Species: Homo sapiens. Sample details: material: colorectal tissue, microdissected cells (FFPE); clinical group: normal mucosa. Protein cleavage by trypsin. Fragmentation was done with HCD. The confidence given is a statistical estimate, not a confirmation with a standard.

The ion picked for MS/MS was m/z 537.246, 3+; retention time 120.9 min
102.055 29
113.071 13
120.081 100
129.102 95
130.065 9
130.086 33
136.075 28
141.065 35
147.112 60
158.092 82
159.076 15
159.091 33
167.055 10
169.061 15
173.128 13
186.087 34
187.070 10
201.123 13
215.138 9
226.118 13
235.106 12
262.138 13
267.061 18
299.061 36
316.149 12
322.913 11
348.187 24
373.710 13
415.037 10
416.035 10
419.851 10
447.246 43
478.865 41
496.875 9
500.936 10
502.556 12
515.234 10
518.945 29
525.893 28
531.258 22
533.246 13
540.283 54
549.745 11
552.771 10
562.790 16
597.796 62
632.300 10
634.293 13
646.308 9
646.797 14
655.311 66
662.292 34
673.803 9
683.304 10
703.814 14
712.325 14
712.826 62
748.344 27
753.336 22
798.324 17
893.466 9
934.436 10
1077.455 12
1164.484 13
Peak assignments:
147.11,y(1) +K
348.19,y(3) +SN
373.71,y(6)++ +RLE
447.25,y(7)++ +F
540.28,y(8)++ +W
597.80,y(9)++ +D
655.31,y(10)++ +N(+0.98)
712.83,y(11)++ +D
748.34,y(12)++ +A
186.09,b(2) +NA
129.10,y(1)-H2O
130.09,y(1)-NH3
646.31,y(10)-H2O++
646.80,y(10)-NH3++
703.81,y(11)-H2O++
169.06,b(2)-NH3
158.09,a(2)
159.08,int AD-CO
187.07,int AD
102.06,immonium E
120.08,immonium F
159.09,immonium W
Plausible peptides:
1. NADN(+0.98)DWFRLESNK, probability 0.99
PTMs: deamidation on N4; Calculated monoisotopic mass: 1608.7168 Da; From protein: Ubiquitin-fold modifier-conjugating enzyme 1 (UFC1, Q9Y3C8); Residues: 48-60; Protein's organism: Homo sapiens; Neutral mass: 1608.716 Da